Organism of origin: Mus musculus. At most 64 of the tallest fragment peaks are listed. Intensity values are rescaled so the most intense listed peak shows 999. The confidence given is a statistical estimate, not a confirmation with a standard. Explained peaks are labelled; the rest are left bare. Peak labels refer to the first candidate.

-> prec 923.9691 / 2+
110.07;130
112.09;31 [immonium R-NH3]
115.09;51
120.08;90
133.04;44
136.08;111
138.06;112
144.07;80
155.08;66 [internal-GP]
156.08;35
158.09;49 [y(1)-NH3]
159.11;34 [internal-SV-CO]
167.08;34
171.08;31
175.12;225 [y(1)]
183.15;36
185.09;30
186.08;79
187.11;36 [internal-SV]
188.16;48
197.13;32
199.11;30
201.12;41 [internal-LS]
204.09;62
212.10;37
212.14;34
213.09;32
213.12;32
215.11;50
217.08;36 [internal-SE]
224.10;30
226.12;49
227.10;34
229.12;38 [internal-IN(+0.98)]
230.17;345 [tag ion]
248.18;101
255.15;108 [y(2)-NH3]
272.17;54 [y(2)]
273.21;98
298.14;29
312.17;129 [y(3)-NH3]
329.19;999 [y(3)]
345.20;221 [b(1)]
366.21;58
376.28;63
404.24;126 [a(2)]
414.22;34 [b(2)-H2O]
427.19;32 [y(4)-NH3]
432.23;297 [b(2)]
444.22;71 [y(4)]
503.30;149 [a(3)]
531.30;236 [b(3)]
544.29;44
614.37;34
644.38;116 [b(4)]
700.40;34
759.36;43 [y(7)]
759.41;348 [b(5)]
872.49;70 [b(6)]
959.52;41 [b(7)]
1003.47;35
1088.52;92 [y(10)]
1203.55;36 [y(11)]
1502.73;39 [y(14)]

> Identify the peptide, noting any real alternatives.
(+229.16)-DSVIN(+0.98)LSESVEDGPR - 99%

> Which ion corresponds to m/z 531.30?
It is b(3) at m/z 531.30: the first 3 residues (DSV), charge 1+.

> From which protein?
Alpha-mannosidase 2 (Man2a1, P27046), residues 74 to 88.